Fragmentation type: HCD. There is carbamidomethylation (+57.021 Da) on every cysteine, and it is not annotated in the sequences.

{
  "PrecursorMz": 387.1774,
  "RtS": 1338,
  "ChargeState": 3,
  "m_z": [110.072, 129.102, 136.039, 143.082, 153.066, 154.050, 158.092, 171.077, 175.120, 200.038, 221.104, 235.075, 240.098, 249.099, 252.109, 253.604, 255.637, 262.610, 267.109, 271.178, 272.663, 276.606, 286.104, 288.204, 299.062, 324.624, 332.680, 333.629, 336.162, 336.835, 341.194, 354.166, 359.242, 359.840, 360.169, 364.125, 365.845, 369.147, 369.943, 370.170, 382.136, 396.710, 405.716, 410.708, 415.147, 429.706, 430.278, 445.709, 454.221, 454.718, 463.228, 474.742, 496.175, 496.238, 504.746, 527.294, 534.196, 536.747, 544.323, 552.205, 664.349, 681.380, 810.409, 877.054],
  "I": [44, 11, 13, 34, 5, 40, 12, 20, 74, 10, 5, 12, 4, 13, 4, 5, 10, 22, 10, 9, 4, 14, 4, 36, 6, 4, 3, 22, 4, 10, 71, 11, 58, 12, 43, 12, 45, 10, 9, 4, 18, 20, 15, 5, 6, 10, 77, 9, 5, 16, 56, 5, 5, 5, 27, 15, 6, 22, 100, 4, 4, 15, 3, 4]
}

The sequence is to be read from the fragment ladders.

The 3+ precursor ion, m/z 387.1774, has neutral mass 1158.510 Da.

Starting from water plus a proton (19.018), the y series reads from the C-terminus:
y1 175.120: +156.102 = R
y2 288.204: +113.084 = L/I
y3 359.242: +71.038 = A
y4 430.278: +71.036 = A
y5 544.323: +114.045 = N
y6 681.380: +137.057 = H
Last y ion to MH+: 478.14 = a stretch that the mass alone does not identify

These singly charged ions give only part of the sequence: <478.14>HNAALR. L is written for L/I.

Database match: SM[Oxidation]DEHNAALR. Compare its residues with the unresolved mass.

SM[Oxidation]DE weighs 478.137, for the gap of 478.14.
Its calculated mass is 1158.509 Da, and the precursor gives 1158.510.

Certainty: very high, 99%
Annotation:
y1: 175.120
y2: 288.204
y3: 359.242
y4: 430.278
y5: 544.323
y5(2+): 272.663
y6: 681.380
y6(2+): 341.194
y7(2+): 405.716
y8(2+): 463.228
y9(2+): 536.747
b2: 235.075
y1-NH3: 158.092
y2-NH3: 271.178
y5-NH3: 527.294
y6-NH3: 664.349
y6-NH3(2+): 332.680
y7-H2O(2+): 396.710
y8-H2O(2+): 454.221
y8-NH3(2+): 454.718
y9-CH4SO(2+): 504.746
b2-CH4SO: 171.077
b3-CH4SO: 286.104
b4-CH4SO: 415.147
b5-CH4SO: 552.205
parent-CH4SO(3+): 365.845
int AA: 143.082
int EH-H2O: 249.099
int HN: 252.109
int EH: 267.109
int DEH-H2O: 364.125
int DEH: 382.136
imm H: 110.072